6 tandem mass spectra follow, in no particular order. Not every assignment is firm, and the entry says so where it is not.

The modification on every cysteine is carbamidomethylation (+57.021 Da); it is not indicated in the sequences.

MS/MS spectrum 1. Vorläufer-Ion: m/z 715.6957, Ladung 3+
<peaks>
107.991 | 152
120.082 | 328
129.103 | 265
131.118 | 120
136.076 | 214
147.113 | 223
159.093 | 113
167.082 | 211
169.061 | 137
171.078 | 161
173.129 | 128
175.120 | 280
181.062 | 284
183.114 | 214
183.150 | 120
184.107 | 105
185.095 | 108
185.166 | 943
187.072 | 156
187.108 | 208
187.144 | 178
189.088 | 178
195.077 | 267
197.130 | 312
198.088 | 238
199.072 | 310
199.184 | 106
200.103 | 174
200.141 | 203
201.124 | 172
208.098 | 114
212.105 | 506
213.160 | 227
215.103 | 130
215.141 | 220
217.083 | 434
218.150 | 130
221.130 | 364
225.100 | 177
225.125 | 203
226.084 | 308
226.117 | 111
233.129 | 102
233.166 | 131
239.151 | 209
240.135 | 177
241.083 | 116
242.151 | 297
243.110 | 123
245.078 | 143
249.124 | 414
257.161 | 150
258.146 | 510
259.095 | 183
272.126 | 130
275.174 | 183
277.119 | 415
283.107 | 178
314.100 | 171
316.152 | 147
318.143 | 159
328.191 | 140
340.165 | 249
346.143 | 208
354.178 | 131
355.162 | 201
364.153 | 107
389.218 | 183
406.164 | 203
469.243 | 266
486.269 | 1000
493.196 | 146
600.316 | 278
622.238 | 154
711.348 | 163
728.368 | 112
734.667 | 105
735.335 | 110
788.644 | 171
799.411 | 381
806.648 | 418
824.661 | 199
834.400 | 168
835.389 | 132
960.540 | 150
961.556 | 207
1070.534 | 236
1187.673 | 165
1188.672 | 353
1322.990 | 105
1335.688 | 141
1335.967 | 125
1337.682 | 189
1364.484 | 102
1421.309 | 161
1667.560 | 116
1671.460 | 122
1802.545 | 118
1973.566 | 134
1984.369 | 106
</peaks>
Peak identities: y(1) (147.11), y(2) (275.17), y(3) (389.22), y(4) (486.27), y(5) (600.32), y(6) (728.37), y(7) (799.41), y(10) (1070.53), b(2) (213.16), b(3) (328.19), b(7) (834.40), y(1)-H2O (129.10), y(2)-H2O (257.16), y(2)-NH3 (258.15), y(4)-NH3 (469.24), y(6)-NH3 (711.35), a(2) (185.17), int GDV (272.13), int VDT (316.15), int QNP (340.17), int DTF-H2O (346.14), int DTF (364.15), int FEE (406.16), int DTFE (493.20), immonium F (120.08)
Peptide: IVDTFEELQGDVAQNPNQK
Confidence: high
Modified residues: none | Theoretical neutral mass: 2144.0386 Da | Share of listed intensity explained: 33% | Backbone bonds with an ion: 11 of 18 | From protein: Alpha/beta hydrolase fold-5 domain-containing protein (MGAL_10B010048, A0A8B6BYY6)

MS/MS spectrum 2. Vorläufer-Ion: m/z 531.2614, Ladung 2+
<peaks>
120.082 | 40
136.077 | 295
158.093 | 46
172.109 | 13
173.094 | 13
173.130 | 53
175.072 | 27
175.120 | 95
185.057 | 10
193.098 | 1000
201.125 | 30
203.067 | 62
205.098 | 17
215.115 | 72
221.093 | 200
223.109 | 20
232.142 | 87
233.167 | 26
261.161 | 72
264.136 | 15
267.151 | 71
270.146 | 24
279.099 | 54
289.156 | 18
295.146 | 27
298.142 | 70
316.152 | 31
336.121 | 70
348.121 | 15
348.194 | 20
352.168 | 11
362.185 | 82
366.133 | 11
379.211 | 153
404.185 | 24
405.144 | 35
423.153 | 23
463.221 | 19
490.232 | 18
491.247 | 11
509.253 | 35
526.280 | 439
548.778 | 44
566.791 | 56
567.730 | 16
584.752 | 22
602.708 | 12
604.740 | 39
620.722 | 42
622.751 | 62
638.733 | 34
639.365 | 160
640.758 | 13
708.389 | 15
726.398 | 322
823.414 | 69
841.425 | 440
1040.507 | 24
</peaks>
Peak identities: no ion series assigned
Peptide: no confident match

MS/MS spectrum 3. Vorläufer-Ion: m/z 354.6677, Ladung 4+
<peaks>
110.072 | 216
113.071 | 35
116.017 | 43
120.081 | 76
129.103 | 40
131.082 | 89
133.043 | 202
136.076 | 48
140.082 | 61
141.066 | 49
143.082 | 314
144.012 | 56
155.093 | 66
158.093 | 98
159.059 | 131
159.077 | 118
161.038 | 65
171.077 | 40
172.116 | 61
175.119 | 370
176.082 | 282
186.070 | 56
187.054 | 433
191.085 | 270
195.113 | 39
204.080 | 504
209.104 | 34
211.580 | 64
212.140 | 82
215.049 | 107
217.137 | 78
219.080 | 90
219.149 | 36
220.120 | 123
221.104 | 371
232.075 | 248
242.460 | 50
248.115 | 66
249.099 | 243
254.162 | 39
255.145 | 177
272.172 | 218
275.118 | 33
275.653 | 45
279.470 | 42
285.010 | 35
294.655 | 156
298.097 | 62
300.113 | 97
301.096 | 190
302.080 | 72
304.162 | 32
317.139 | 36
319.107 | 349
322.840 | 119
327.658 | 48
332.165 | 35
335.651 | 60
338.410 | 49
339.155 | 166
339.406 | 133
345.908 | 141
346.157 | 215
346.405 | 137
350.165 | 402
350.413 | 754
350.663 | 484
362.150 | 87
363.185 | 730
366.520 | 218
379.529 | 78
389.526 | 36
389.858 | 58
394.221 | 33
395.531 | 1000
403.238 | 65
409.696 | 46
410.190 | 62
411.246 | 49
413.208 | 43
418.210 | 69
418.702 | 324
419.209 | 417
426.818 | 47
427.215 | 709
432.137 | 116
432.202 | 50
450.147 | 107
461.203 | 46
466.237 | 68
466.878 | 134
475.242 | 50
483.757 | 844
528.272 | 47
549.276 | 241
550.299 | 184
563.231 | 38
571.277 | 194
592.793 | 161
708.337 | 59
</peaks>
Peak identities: no ion series assigned
Peptide: no reliable match

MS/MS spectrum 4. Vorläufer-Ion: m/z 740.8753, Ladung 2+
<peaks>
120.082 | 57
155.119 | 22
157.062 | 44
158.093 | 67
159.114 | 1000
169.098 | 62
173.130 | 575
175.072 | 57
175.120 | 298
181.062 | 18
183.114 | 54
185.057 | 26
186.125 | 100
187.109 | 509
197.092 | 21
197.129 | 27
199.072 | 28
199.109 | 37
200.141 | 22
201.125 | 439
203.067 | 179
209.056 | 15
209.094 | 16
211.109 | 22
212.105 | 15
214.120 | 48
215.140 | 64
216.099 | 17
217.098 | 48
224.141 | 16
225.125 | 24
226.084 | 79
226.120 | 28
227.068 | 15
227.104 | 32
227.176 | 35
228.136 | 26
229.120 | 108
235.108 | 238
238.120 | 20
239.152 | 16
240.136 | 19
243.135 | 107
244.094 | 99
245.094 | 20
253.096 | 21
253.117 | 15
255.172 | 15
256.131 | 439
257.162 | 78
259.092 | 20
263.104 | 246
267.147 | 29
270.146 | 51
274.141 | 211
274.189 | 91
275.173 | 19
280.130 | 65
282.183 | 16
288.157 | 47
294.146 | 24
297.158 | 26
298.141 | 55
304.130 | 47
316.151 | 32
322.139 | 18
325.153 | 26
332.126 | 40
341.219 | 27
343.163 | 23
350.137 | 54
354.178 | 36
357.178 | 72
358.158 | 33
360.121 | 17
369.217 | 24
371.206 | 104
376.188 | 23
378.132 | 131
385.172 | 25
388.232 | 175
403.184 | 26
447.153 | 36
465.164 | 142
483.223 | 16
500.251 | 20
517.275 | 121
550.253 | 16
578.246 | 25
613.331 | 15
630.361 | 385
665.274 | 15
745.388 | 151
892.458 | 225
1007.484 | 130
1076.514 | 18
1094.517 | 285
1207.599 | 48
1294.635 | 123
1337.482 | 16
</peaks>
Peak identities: no ion series assigned
Peptide: none found

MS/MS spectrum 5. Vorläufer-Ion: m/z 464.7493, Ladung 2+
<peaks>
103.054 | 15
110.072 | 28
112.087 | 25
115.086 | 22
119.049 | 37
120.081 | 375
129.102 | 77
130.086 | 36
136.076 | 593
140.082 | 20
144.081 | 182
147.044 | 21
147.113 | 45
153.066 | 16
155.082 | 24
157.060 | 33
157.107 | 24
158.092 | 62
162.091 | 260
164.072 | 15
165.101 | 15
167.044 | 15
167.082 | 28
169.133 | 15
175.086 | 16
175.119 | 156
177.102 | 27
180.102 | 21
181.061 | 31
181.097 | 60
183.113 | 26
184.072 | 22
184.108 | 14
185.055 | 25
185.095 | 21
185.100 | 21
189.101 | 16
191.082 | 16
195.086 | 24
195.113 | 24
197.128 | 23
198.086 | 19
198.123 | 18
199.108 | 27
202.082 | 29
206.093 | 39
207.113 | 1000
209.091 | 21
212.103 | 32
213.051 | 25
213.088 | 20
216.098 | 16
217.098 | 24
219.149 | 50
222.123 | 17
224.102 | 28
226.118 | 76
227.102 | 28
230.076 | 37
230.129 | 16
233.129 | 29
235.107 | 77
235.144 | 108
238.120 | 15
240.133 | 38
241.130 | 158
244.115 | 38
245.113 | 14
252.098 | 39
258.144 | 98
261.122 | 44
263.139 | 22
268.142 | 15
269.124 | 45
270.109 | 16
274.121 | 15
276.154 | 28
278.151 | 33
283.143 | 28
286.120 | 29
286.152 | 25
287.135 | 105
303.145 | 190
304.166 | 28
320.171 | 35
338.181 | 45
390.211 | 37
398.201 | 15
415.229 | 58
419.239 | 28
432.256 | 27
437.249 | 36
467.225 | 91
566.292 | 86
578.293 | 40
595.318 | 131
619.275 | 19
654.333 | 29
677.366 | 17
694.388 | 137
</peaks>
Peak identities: y(1) (175.12), y(2) (338.18), y(3) (437.25), y(5) (595.32), y(6) (694.39), b(2) (235.11), y(1)-H2O (157.11), y(1)-NH3 (158.09), y(2)-H2O (320.17), y(3)-H2O (419.24), y(5)-NH3 (578.29), y(6)-NH3 (677.37), b(2)-H2O (217.10), a(2) (207.11), int VY-CO (235.14), int VTG-H2O (240.13), int VTG (258.14), int VY (263.14), immonium R-NH3 (112.09), immonium F (120.08), immonium Y (136.08)
Peptide: SFVTGVYR
Confidence: low

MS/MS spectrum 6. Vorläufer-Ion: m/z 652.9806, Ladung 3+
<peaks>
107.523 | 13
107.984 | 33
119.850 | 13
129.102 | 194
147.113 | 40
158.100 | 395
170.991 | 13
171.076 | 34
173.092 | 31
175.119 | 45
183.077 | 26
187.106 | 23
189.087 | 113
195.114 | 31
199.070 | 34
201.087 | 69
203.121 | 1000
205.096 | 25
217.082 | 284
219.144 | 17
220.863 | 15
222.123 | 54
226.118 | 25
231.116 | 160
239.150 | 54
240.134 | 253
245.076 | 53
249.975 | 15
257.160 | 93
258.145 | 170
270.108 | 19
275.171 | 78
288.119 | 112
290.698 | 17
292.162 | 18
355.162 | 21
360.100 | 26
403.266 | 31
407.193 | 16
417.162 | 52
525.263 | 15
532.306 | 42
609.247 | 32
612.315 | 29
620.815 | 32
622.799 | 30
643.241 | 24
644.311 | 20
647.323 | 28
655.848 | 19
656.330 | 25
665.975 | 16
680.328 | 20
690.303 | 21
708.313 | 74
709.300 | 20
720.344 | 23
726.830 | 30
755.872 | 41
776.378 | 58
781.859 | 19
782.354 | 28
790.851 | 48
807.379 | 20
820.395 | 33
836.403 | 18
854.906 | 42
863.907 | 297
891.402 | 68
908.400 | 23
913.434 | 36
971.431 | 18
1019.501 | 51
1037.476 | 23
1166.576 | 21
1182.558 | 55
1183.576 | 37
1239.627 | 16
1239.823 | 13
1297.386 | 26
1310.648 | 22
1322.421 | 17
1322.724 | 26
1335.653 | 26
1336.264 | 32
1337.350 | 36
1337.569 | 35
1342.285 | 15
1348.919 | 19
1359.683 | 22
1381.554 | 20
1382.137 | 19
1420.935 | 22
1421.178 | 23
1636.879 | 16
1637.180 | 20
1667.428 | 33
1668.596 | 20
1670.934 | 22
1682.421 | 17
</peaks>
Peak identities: no ion series assigned
Peptide: not identified

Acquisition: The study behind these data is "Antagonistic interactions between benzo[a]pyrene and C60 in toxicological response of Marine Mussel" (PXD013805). Material from Mytilus galloprovincialis was analysed. Experimental condition: material: digestive gland. Digest: trypsin. Note that the instrument was LTQ Orbitrap Velos.